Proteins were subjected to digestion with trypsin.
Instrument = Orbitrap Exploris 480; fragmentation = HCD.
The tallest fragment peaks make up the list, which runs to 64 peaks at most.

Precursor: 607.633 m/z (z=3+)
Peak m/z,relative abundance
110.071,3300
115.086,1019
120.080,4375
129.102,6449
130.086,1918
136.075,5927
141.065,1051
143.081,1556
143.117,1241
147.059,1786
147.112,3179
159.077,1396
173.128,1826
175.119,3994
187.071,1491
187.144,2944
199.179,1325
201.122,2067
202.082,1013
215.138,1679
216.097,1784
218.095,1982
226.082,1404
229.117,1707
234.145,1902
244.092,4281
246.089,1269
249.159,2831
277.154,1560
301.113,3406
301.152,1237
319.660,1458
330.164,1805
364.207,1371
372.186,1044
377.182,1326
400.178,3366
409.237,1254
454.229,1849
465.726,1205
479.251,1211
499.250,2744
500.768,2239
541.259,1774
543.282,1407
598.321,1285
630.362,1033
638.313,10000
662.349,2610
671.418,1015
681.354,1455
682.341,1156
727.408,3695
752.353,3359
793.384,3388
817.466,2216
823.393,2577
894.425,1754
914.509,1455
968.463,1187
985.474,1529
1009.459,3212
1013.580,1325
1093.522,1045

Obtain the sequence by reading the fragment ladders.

From precursor m/z 607.633 and charge 3+, the neutral mass comes to 1819.877 Da.

The y series is read from the C-terminus and starts from water plus a proton (19.018):
y1 147.112: +128.094 = K
y2 234.145: +87.033 = S
y4 454.229: +220.084 = a gap, perhaps G + Y
y5 541.259: +87.030 = S
y6 638.313: +97.054 = P
y7 752.353: +114.040 = N
y8 823.393: +71.040 = A
y9 894.425: +71.032 = A
y10 1009.459: +115.034 = D
From the final y ion to the full peptide (MH+): 811.43 = a gap of unknown composition

With a proton (1.007) as the starting point, the b ladder from the N-terminus reads:
b2 244.092: +243.085 = a gap, perhaps D + Q, or E + N, or G + W
b3 301.113: +57.021 = G
b4 400.178: +99.065 = V
b5 499.250: +99.072 = V
b6 598.321: +99.071 = V

Joining the ladders at b 598.321 and y 1009.459: 214.11 = a gap, perhaps D + V

Partial sequence: <243.085>GVVV<214.11>DAANPS<220.084>SK.

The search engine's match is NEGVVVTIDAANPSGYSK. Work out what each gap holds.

- NE: calculated 243.086, observed 243.085
- TI: calculated 214.132, observed 214.11
- GY: calculated 220.085, observed 220.084
The whole peptide comes to 1819.895 Da, against 1819.877 measured.

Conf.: 0.90
Labelled peaks:
147.112  y1 +K
234.145  y2 +S
454.229  y4 +GY
541.259  y5 +S
638.313  y6 +P
319.660  y6++
752.353  y7 +N
823.393  y8 +A
894.425  y9 +A
1009.459  y10 +D
244.092  b2 +NE
301.113  b3 +G
400.178  b4 +V
499.250  b5 +V
598.321  b6 +V
129.102  y1-H2O
130.086  y1-NH3
226.082  b2-H2O
681.354  b7-H2O
682.341  b7-NH3
216.097  a2
372.186  a4
115.086  int AA-CO
143.081  int AA
159.077  int EG-CO
173.128  int VT-CO
187.071  int EG
187.144  int TI-CO
201.122  int VT
215.138  int TI
229.117  int ID
330.164  int TID
136.075  Imm-Y